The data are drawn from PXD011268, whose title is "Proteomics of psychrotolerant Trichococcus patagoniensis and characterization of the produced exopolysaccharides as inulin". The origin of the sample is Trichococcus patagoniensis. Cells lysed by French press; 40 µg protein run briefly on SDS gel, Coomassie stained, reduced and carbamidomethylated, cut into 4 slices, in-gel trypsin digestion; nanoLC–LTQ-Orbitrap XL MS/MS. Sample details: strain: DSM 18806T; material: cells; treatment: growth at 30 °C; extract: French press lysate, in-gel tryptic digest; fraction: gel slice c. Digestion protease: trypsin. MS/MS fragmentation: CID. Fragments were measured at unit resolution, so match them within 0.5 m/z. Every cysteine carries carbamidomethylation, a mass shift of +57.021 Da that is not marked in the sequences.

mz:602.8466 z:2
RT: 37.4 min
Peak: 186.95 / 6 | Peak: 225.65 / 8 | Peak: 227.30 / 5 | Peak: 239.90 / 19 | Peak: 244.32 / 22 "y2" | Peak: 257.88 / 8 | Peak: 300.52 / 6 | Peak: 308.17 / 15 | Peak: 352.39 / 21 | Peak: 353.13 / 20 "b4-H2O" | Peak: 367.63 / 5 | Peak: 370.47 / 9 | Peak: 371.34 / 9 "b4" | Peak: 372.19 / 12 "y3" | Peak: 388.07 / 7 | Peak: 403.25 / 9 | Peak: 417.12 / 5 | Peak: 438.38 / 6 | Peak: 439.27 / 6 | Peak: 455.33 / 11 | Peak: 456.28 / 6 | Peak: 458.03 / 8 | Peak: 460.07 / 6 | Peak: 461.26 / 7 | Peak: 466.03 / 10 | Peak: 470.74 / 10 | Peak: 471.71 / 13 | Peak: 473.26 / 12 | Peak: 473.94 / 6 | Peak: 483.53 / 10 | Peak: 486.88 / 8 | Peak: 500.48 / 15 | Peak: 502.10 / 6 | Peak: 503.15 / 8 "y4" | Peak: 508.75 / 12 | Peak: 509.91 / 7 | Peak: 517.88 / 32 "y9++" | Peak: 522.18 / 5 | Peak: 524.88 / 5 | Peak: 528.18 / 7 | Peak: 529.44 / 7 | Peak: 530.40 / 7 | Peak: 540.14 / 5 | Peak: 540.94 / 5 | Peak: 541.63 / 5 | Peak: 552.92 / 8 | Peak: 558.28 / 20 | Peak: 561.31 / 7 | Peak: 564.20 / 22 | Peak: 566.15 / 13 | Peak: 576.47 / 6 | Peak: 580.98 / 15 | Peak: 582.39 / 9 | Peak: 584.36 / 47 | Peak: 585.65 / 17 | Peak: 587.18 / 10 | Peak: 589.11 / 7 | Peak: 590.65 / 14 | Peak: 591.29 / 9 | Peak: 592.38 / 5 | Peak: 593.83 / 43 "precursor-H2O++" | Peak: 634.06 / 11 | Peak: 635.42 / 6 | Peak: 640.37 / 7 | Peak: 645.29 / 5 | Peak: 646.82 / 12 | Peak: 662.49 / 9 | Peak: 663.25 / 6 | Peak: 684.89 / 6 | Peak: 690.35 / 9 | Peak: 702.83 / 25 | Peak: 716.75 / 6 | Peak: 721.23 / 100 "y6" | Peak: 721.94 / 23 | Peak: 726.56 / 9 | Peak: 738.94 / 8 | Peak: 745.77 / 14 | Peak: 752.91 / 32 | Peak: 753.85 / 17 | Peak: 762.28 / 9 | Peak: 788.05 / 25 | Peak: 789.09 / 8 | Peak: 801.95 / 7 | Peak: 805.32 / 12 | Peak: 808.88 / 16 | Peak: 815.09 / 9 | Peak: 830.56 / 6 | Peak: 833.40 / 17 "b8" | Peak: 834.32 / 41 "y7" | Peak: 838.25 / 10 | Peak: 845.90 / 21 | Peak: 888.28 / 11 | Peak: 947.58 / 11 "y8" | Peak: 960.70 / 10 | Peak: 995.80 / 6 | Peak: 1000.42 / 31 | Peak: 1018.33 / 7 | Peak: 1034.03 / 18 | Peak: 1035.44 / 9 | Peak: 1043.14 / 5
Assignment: GLSLISMMKPK (secure)
Share of listed intensity explained: 25%; Bond coverage: 7 of 10; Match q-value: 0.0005; Protein match: Tyrosine-protein kinase CpsD (C8U37_102132, A0A2T5IQE0); Residues: 19-29; Species: Trichococcus patagoniensis; Precursor neutral mass: 1203.679 Da; Stretches of unproven order: G1-L2, S6-M7, P10-K11